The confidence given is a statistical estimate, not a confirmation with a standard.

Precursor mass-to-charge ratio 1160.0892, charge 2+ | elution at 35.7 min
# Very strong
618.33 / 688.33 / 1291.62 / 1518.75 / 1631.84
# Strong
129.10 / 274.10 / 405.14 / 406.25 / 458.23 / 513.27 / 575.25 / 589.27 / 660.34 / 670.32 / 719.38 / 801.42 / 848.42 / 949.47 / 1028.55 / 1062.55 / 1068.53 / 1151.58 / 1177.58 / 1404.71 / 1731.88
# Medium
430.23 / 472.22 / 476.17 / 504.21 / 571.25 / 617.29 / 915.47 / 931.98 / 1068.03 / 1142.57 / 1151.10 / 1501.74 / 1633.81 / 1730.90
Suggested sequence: ALSGEMVLNLNDLTETPDMKK - confident
PTMs: none
Monoisotopic mass: 2318.1498 Da
Matched intensity: 84%
Backbone bonds with an ion: 14 of 20
Precursor neutral mass: 2318.164 Da
Order not shown by the fragments: A1-L2, S3-E5, P17-D18, M19-K21
Assignments: 406.25 y3 +MKK; 618.33 y5 +PD; 719.38 y6 +T; 848.42 y7 +E; 949.47 y8 +T; 1062.55 y9 +L; 1177.58 y10 +D; 1291.62 y11 +N; 1404.71 y12 +L; 1518.75 y13 +N; 1631.84 y14 +L; 1730.90 y15 +V; 1068.03 y19 2+; 458.23 b5; 589.27 b6 +M; 688.33 b7 +V; 801.42 b8 +L; 915.47 b9 +N; 1028.55 b10 +L; 129.10 y1-H2O; 1501.74 y13-NH3; 670.32 b7-H2O; 430.23 a5; 660.34 a7; 1151.58 precursor-NH3 2+; 274.10 int(SGE); 405.14 int(SGEM); 472.22 int(PDMK); 1068.53 y19 2+ M+1

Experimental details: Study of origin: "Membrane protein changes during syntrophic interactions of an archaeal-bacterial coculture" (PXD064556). The study's record names Nitratidesulfovibrio vulgaris str. Hildenborough and Methanococcus maripaludis S2. Conditions of this sample: treatment: monoculture; material: whole cells; medium: CCMA medium, anaerobic, 37 °C; time: stationary phase. Cleaved with trypsin. Recorded with HCD fragmentation (instrument: Orbitrap Exploris 480).